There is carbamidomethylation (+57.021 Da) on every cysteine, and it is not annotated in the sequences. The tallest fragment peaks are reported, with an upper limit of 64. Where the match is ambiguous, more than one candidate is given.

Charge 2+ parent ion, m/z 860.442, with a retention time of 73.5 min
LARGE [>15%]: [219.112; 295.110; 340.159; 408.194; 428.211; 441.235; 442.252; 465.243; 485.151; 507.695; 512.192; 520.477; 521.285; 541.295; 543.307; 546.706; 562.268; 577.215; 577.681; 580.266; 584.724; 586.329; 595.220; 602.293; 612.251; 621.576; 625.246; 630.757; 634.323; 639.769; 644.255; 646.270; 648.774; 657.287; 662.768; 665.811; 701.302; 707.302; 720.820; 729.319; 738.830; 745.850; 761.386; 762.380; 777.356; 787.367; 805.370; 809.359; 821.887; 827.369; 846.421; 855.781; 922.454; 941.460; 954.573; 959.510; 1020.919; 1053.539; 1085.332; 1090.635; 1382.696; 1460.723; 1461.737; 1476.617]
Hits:
1. YMLLPNQVWDSIIQ (confidence 0.45)
Peak assignments: 761.39 y6, 295.11 b2, 408.19 b3, 521.29 b4, 959.51 b8, 1460.72 b12, 1461.74 b12 isotope

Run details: Sample origin: Homo sapiens. Sample details: strain: FreeStyle 293-F; material: cells; treatment: vehicle (DMSO); time: 10 min. Proteins were digested with trypsin.